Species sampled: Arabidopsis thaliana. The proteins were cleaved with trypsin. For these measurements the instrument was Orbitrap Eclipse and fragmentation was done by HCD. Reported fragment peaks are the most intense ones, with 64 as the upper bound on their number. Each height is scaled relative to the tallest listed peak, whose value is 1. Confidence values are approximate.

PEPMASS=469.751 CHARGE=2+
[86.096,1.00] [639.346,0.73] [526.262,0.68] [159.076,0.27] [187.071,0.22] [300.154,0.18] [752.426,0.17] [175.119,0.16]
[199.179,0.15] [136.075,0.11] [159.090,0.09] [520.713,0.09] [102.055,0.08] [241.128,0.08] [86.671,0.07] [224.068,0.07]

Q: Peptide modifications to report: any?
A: No, none to report.

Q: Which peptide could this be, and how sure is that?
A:
  DAIITSYR: 99%

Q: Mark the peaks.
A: 86.10 immonium L/I; 136.08 immonium Y; 159.08 a2+; 175.12 y1+; 187.07 b2+; 300.15 b3+; 526.26 y4+; 639.35 y5+; 752.43 y6+

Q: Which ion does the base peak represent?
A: Peak at m/z 86.096, assigned immonium L/I: the immonium ion of leucine or isoleucine.